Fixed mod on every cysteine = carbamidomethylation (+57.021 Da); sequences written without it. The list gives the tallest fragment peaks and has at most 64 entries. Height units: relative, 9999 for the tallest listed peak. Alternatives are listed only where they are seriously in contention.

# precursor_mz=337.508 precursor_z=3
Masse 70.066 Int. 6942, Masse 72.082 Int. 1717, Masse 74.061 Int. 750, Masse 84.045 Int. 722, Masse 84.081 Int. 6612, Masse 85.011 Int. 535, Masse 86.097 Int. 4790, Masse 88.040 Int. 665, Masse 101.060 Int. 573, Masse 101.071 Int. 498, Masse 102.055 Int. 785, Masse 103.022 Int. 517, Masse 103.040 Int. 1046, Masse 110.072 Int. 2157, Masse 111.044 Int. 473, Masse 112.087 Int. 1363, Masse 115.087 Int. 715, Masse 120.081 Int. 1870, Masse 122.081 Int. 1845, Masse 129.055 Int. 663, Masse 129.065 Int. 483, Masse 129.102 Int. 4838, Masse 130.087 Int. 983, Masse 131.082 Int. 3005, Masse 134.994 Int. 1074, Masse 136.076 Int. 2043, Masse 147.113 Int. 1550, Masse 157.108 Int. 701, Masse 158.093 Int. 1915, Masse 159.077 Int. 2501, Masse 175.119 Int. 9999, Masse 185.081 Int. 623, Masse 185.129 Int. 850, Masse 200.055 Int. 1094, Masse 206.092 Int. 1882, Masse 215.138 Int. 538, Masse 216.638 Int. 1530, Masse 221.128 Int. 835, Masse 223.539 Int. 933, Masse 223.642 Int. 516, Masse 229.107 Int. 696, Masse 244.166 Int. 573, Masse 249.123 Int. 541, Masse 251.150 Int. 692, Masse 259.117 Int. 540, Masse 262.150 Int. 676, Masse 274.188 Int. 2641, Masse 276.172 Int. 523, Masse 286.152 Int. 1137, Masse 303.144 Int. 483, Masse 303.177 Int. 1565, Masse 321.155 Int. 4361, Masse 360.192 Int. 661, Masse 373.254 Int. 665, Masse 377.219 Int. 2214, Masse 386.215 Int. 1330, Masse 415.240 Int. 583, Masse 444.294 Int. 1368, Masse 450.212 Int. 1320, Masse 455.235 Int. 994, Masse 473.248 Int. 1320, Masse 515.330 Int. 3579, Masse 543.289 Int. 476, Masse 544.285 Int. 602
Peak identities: y1 +R at 175.119, y2 +Q at 303.177, y3 +M[Oxidation] at 450.212, b2 +KF at 276.172, b3 +T at 377.219, y1-18 at 157.108, y1-17 at 158.093, y2-17 at 286.152, y3-64 at 386.215, y4-64 at 473.248, b3-17 at 360.192, b5-18 at 543.289, immonium P at 70.066, immonium T at 74.061, immonium Q-17 at 84.045, immonium K-17 at 84.081, immonium Q at 101.071, immonium R-17 at 112.087, immonium F at 120.081
Top hit: KFTPSM[Oxidation]QR
Certainty: 0.99
Formula: C43H71N13O13S
Calculated monoisotopic mass: 1009.5015 Da
Explained intensity: 41%
Bonds covered: 5 of 7
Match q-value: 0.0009
Measured neutral mass: 1009.502 Da

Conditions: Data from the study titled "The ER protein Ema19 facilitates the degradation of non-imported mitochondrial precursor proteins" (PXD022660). Organisms in this study: Chlamydomonas reinhardtii and Saccharomyces cerevisiae. Sample conditions: material: cell lysate; medium: full medium with 2% glucose; extract: GFP-Trap co-immunoprecipitation, on-bead tryptic digest. enzyme=trypsin. MS/MS acquired on Q Exactive HF. Where isotope peaks gave a fragment's charge, it was converted to its singly charged m/z.